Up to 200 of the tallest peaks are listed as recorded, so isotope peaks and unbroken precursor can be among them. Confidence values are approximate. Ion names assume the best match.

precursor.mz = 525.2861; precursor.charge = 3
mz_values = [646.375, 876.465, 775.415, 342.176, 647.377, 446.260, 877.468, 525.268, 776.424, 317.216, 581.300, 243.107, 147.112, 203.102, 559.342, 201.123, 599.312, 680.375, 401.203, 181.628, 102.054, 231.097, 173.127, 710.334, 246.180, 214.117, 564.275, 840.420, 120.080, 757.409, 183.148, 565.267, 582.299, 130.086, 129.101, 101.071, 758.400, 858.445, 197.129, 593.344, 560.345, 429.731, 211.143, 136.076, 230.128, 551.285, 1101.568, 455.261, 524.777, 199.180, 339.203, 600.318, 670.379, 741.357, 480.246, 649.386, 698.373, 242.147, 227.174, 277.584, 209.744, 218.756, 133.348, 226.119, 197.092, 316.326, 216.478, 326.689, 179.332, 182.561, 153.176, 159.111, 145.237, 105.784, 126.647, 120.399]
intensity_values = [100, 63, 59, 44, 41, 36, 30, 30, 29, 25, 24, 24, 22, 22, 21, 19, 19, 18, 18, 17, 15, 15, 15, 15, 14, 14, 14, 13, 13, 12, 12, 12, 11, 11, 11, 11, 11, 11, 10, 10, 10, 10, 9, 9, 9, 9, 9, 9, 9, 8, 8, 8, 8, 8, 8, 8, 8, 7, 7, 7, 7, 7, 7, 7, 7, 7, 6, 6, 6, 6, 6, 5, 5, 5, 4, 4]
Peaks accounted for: y6 = 646.375; y8 = 876.465; y7 = 775.415; b3 = 342.176; y6 M+1 = 647.377; y4 = 446.260; y8 M+1 = 877.468; y7 M+1 = 776.424; y3 = 317.216; b6-H2O = 581.300; internal-NQ = 243.107; y1 = 147.112; internal-TE-CO = 203.102; y5 = 559.342; internal-VT = 201.123; b6 = 599.312; b7-H2O = 680.375; internal-SIEA = 401.203; imm. E = 102.054; internal-TE = 231.097; internal-VT-CO = 173.127; y2 = 246.180; b2 = 214.117; y7-H2O = 757.409; b6-H2O M+1 = 582.299; y1-NH3 = 130.086; y1-H2O = 129.101; imm. Q = 101.071; y8-H2O = 858.445; y5 M+1 = 560.345; y8-H2O^2 = 429.731; y11-H2O^2 = 551.285; y11-H2O = 1101.568; b4 = 455.261; b6 M+1 = 600.318; b7 = 698.373; internal-QI = 242.147; b2-NH3 = 197.092; y3^2 = 159.111
Leading candidate: VNQIGSVTESIEAVK (0.99)
Mods: none | Molecular formula: C67H116N18O25 | Matched intensity: 71% | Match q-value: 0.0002 | Order taken from the database: V1-N2, G5-S6

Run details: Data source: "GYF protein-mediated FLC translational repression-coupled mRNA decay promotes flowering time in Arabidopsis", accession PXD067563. Source species: Arabidopsis thaliana. The sample was digested using trypsin. Peptides were fragmented with HCD and the spectra were recorded on Orbitrap Eclipse.